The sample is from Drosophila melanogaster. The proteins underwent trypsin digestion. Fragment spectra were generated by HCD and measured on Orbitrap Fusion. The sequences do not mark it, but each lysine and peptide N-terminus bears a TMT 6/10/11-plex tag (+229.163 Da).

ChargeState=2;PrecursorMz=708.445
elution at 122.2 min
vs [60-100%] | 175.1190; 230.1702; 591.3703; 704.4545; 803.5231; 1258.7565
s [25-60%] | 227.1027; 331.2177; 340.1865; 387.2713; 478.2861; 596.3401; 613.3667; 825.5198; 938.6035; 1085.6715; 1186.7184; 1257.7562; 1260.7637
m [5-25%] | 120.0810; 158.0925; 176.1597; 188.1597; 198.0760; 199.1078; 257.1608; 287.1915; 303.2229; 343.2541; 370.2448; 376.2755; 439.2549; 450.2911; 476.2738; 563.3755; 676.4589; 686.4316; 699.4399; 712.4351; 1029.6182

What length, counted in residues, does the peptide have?
Residues: 10.

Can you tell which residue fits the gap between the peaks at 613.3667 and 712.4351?
The observed gap, 99.0684, agrees with the residue mass of valine (V), 99.0684.

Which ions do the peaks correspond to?
704.4545  b4
591.3703  b3
803.5231  b5
230.1702  intact tag
175.1190  y1
1085.6715  y9
478.2861  b2
331.2177  b1
613.3667  y5
825.5198  y7
387.2713  y3
340.1865  int(PEL)
227.1027  int(PE)
596.3401  y5-NH3
938.6035  y8
712.4351  y6
1029.6182  b7
303.2229  a1
439.2549  int(IVPE)
563.3755  a3
450.2911  a2
257.1608  y2-NH3
120.0810  F immonium
199.1078  int(PE-CO)
158.0925  y1-NH3
370.2448  y3-NH3
676.4589  a4
699.4399  parent-H2O++

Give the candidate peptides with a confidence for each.
TFLIVPELVR
Confidence: very high

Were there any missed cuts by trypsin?
None were missed.

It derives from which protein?
GM12308p (CG32549-RA, D0IQG9), residues 496 to 505; it is shared, with other genes numbering 1.

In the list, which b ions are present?
b1, b2, b3, b4, b5 and b7.